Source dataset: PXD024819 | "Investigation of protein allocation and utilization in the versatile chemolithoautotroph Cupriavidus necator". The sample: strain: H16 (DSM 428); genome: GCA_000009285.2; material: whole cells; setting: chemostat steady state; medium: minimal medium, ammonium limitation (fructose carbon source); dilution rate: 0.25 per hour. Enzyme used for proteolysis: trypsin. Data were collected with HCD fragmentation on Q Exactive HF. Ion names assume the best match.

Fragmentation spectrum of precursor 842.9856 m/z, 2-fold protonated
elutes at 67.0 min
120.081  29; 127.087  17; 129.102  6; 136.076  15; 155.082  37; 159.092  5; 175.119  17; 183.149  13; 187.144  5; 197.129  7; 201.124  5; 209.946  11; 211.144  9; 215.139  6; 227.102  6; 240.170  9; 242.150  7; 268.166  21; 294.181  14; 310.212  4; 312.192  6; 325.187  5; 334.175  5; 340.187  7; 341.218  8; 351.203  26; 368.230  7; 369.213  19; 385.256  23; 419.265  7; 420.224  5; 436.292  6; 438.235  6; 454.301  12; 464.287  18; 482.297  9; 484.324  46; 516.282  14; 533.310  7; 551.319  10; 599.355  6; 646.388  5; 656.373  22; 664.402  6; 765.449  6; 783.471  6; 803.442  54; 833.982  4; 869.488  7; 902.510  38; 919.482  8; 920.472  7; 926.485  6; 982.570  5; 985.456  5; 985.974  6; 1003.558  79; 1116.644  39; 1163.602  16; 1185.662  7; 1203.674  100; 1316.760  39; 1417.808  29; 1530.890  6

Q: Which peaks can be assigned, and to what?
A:
Imm-F	120.081
a2	127.087
b2	155.082
y1	175.119
int(PL-28)	183.149
int(LT-28)	187.144
int(VP)	197.129
int(LS)	201.124
int(PL)	211.144
int(LT)	215.139
a3	240.170
b3	268.166
int(PLT-18)	294.181
int(VPL)	310.212
int(PLT)	312.192
a4	341.218
b4-18	351.203
y3-17	368.230
b4	369.213
y3	385.256
a5	454.301
b5-18	464.287
b5	482.297
y4	484.324
b6-18	551.319
y5	599.355
y6	656.373
b7-18	664.402
b8-18	765.449
y7	803.442
precursor-18^2	833.982
y8	902.510
y9	1003.558
y10	1116.644
y11-18	1185.662
y11	1203.674
y12	1316.760
y13	1417.808
y14	1530.890

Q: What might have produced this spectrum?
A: GPLTLSLTVFGDVPLR (0.99)

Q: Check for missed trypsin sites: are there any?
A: No site was missed.

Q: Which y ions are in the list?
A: y1, y3, y4, y5, y6, y7, y8, y9, y10, y11, y12, y13 and y14.

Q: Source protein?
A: Thiamine-monophosphate kinase (thiL, Q0K6Z2), residues 184 to 199.

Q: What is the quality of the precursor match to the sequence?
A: Taking 842.9853 as the calculated m/z, the error equals +0.4 ppm.